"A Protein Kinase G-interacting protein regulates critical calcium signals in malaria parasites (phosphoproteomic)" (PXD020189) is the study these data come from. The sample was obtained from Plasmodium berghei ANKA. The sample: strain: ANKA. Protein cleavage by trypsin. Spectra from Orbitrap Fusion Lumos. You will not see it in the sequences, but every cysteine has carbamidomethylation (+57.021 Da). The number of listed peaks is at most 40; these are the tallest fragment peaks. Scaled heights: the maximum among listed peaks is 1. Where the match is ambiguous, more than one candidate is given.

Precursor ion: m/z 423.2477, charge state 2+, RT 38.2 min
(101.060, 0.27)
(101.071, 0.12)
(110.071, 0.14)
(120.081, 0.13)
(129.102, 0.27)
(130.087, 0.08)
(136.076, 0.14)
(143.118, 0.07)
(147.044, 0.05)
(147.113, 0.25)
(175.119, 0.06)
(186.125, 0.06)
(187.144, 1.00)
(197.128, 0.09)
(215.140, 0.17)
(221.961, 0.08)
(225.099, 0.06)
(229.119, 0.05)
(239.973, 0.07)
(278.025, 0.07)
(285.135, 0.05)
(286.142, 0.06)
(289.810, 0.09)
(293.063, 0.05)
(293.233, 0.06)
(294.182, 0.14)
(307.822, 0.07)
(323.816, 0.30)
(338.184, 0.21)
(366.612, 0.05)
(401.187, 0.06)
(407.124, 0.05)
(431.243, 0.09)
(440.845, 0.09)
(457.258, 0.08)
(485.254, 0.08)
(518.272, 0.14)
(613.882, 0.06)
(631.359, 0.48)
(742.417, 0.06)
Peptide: TILSHFK, probability 99%
Bonds covered: 5 of 6; Species: Plasmodium berghei; Precursor neutral mass: 844.481 Da; Order not fixed by the main ion series: T1-I2
Peak assignments: 187.144 a2; 631.359 y5; 129.102 y1-H2O; 147.113 y1; 338.184 LSH internal; 215.140 b2; 294.182 y2; 110.071 immonium H; 518.272 y4; 120.081 immonium F; 197.128 b2-H2O; 431.243 y3; 485.254 LSHF internal; 130.087 y1-NH3; 225.099 SH internal; 285.135 HF internal